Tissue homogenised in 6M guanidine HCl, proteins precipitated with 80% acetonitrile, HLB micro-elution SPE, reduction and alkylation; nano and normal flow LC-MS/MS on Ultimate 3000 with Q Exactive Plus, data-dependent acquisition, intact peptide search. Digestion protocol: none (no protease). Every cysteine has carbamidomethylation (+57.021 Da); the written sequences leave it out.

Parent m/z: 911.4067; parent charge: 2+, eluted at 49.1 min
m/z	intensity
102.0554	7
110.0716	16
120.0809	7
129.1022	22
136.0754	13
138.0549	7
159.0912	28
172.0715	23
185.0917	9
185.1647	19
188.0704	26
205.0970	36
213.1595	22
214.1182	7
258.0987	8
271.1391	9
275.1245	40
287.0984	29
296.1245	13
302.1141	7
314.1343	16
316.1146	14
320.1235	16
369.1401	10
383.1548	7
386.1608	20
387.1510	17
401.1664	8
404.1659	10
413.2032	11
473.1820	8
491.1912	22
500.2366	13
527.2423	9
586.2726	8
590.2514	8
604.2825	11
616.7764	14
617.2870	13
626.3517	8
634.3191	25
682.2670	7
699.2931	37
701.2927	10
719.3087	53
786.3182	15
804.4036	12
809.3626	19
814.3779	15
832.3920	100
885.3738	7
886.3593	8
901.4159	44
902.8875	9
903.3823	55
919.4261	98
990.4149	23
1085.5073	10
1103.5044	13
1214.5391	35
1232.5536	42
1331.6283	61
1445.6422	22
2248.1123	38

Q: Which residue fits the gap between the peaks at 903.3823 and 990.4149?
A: Observed difference: 87.0326. Matching residue: serine (S). Residue mass: 87.0320.

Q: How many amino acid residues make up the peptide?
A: Number of residues: 16.

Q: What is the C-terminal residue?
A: Tryptophan [W].

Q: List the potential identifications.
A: {"HHESLDISPSEVNGDW": "firm, 99%"}

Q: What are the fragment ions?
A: 102.06 (E immonium), 110.07 (H immonium), 159.09 (W immonium), 172.07 (NG internal), 185.09 (SP internal), 205.10 (y1+), 214.12 (VN internal), 271.14 (VNG internal), 275.12 (b2+), 287.10 (NGD internal), 296.12 (PSE-H2O internal), 302.11 (y2-H2O+), 314.13 (PSE internal), 320.12 (y2+), 386.16 (b3-H2O+), 401.17 (SPSE internal), 404.17 (b3+), 413.20 (DISP internal), 473.18 (b4-H2O+), 527.24 (PSEVN internal), 586.27 (b5-H2O+), 590.25 (y5+), 604.28 (b5+), 616.78 (b11++), 701.29 (b6-H2O+), 719.31 (b6+), 804.40 (a7+), 809.36 (b15++), 814.38 (b7-H2O+), 832.39 (b7+), 885.37 (y8-H2O+), 886.36 (y8-NH3+), 901.42 (b8-H2O+), 902.89 (parent-NH3++), 903.38 (y8+), 919.43 (b8+), 990.41 (y9+), 1085.51 (b10-H2O+), 1103.50 (b10+), 1214.54 (b11-H2O+), 1232.55 (b11+), 1331.63 (b12+)